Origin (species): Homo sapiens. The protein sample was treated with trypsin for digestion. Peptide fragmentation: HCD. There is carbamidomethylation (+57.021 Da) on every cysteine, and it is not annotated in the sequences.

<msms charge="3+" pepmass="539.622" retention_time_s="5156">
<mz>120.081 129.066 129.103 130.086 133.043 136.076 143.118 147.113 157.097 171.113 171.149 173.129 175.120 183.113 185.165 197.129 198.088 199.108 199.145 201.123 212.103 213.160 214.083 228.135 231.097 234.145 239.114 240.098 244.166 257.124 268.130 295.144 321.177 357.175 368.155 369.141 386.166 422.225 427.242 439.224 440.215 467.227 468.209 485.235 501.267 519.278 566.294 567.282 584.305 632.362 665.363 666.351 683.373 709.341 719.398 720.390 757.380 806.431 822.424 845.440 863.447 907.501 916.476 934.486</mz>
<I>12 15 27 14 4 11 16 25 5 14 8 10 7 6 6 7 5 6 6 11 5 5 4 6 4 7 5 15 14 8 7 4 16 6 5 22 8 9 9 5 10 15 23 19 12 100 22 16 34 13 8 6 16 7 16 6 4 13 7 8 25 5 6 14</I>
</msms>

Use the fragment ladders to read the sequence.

Given a precursor m/z of 539.622 and a charge of 3+, the neutral mass equals 1615.844 Da.

Starting from water plus a proton (19.018), the y series reads from the C-terminus:
y1 147.113: +128.095 = K
y2 234.145: +87.032 = S
y3 321.177: +87.032 = S
y4 422.225: +101.048 = T
y5 519.278: +97.053 = P
y6 632.362: +113.084 = L/I
y7 719.398: +87.036 = S
y8 806.431: +87.033 = S
y9 863.447: +57.016 = G
y10 934.486: +71.039 = A
What is left from the last y ion to MH+: 682.37 = a gap that this step does not resolve

Series: b; read from: N-terminus; start: a proton (1.007):
b2 257.124: +256.117 = maybe Q + Q
b3 386.166: +129.042 = E
b4 485.235: +99.069 = V
b5 584.305: +99.070 = V
b6 683.373: +99.068 = V

Sequence with mass gaps: [gap 256.117]EVVVAGSSLPTSSK. I and L are not distinguished.

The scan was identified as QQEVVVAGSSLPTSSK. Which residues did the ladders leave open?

256.117 = QQ (calculated 256.117)
Its calculated mass is 1615.842 Da, and the precursor gives 1615.844.

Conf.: very strong
Interpreted peaks:
int(AG) 129.066
y1-18 129.103
y1-17 130.086
int(VA-28) 143.118
y1 147.113
int(VA) 171.113
int(VV-28) 171.149
int(SL-28) 173.129
int(SL-18) 183.113
int(PT) 199.108
int(VV) 199.145
int(SL) 201.123
int(VAG) 228.135
y2 234.145
b2-18 239.114
b2-17 240.098
b2 257.124
y3 321.177
int(QEV) 357.175
b3-18 368.155
b3-17 369.141
b3 386.166
y4 422.225
b4-18 467.227
b4-17 468.209
b4 485.235
y5-18 501.267
y5 519.278
b5-18 566.294
b5-17 567.282
b5 584.305
y6 632.362
b6-18 665.363
b6-17 666.351
b6 683.373
y7 719.398
y8 806.431
y9-18 845.440
y9 863.447
y10-18 916.476
y10 934.486